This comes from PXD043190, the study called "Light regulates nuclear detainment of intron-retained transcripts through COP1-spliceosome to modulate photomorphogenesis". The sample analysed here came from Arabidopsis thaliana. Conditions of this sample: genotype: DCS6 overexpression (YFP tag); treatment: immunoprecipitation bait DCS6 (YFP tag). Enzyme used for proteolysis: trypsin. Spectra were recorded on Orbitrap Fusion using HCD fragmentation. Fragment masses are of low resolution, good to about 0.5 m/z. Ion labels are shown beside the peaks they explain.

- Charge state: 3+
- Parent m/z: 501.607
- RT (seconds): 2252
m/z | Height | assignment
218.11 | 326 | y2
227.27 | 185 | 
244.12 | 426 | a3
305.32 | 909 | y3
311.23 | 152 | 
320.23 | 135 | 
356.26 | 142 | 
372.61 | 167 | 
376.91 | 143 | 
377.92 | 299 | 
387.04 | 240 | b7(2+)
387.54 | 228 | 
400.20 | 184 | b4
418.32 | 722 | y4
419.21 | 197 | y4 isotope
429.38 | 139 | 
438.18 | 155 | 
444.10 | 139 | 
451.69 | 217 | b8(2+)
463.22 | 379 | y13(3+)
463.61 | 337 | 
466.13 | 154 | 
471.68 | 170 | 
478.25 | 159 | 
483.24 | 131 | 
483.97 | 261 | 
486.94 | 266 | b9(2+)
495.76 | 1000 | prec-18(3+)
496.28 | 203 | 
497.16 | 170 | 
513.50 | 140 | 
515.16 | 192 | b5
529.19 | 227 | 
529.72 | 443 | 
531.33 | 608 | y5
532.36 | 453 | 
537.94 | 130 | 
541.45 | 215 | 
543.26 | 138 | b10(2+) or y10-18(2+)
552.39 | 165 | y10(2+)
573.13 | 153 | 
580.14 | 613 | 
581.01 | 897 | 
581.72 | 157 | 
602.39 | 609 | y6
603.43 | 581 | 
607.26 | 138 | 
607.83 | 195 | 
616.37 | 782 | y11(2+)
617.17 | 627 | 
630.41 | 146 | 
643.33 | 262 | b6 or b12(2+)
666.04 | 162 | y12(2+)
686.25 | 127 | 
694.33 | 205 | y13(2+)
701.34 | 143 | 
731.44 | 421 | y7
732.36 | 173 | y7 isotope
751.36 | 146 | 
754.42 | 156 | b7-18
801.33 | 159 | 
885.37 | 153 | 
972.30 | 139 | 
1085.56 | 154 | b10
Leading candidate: DGVKDKEEALLSAK
Chance of being right: 99%
Competing matches: nothing close
Modifications: none
Molecular formula: C64H111N17O24
Calculated mass: 1501.7988 Da
Explained intensity: 48%
Bonds covered: 11 of 13
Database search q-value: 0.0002
Neutral mass: 1501.799 Da
Order not fixed by the main ion series: K6-E7, A13-K14